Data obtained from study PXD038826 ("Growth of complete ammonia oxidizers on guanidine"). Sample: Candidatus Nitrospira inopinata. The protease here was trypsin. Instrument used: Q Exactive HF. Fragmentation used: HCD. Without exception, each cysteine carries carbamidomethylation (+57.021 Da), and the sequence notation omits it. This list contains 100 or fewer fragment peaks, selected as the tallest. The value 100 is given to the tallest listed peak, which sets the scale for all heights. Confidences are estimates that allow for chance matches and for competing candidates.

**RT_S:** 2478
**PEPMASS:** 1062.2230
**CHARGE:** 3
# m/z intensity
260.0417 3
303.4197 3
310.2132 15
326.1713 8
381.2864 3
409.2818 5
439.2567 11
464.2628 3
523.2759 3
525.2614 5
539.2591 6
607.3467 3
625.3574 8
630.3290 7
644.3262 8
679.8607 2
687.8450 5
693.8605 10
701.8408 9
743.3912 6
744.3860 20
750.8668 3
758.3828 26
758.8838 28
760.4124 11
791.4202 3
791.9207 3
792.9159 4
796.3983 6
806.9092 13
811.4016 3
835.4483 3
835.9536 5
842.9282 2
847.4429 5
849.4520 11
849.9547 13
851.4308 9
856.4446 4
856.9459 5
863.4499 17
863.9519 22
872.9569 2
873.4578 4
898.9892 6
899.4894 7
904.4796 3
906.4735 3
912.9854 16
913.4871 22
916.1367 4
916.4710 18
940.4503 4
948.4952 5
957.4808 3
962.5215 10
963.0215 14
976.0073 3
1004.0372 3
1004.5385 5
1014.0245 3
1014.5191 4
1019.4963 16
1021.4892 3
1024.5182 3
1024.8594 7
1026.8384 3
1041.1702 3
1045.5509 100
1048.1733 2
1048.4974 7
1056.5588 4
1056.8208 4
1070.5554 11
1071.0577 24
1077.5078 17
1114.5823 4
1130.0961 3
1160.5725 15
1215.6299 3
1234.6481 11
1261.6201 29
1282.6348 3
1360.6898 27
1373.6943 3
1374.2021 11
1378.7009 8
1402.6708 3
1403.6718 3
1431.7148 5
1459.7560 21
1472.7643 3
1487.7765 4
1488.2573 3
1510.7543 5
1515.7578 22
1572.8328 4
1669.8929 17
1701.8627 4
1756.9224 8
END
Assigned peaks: {"y4": 464.2628, "y7 +PQA": 760.4124, "y8 +S": 847.4429, "y9 +T": 948.4952, "y10 +P": 1045.5509, "y10(2+)": 523.2759, "y11 +D": 1160.5725, "y12 +T": 1261.6201, "y13 +V": 1360.6898, "y14 +V": 1459.7560, "y15 +I": 1572.8328, "y16 +P": 1669.8929, "y16(2+)": 835.4483, "y19(2+) +SGH": 976.0073, "y27(2+)": 1373.6943, "b4": 439.2567, "b6 +PA": 607.3467, "b12": 1234.6481, "b14 +SG": 1378.7009, "b15 +H": 1515.7578, "b15(2+)": 758.3828, "b16(2+) +P": 806.9092, "b17(2+) +I": 863.4499, "b18(2+) +V": 912.9854, "b19(2+) +V": 962.5215, "b21(2+) +TD": 1070.5554, "y7-NH3": 743.3912, "y20-H2O(2+)": 1024.5182, "b18-NH3(2+)": 904.4796, "b20-H2O(2+)": 1004.0372, "b20-NH3(2+)": 1004.5385, "internal-PIV": 310.2132, "internal-PID": 326.1713, "internal-PIVV": 409.2818, "internal-PIVVTD": 625.3574, "b15(2+) iso1": 758.8838, "y16(2+) iso1": 835.9536, "b17(2+) iso1": 863.9519, "b18(2+) iso1": 913.4871, "b19(2+) iso1": 963.0215, "b21(2+) iso1": 1071.0577}
Ranked matches:
1. IPIDPAIREGGDSGHPIVVTDPTSPQAAAFR	98%
Mass error: +5.0 ppm
Share of listed intensity explained: 63%
Bonds covered: 15 of 30
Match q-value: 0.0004
Protein: Iron-sulfur cluster carrier protein (mrp, A0A0S4KV61)
Species: Candidatus Nitrospira
Observed mass: 3183.647 Da